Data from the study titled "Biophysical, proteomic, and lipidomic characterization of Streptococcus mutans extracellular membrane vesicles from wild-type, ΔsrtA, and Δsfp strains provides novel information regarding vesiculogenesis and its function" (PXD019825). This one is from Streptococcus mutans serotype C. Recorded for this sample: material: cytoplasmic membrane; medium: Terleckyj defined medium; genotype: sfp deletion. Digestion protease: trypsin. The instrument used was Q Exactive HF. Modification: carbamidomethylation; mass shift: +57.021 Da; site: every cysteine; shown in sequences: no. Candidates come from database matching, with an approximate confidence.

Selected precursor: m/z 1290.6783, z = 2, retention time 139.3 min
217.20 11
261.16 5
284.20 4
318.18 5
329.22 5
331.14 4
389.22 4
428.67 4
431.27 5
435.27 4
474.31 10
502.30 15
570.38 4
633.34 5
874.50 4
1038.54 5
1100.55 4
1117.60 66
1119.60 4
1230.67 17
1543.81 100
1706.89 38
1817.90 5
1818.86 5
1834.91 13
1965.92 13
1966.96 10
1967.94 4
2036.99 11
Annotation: y14 = 1543.81, y10 = 1117.60, y15 = 1706.89, y11 = 1230.67, y16 = 1834.91, y18 = 2036.99, y16-NH3 = 1817.90, int GLF = 318.18, b4 = 431.27, int LF = 261.16, b3 = 284.20, int AMQ = 331.14, y3 = 435.27, b8 = 874.50
Plausible peptides:
#1 LGLFLAMQYPSEIPGITNAEFIR (prob. 90%)
Mods: none
Calculated monoisotopic mass: 2579.3458 Da
Error: -1.4 ppm
Matched intensity: 73%
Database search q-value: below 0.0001
Source protein: Fe-S cluster assembly ATPase SufC (sufC, A0AAX1K0V3)
Position in protein: 80-102
Organism: Streptococcus mutans
Residues the ladder does not order: L1-L3, A6-M7, P10-E12, P14-E20, F21-R23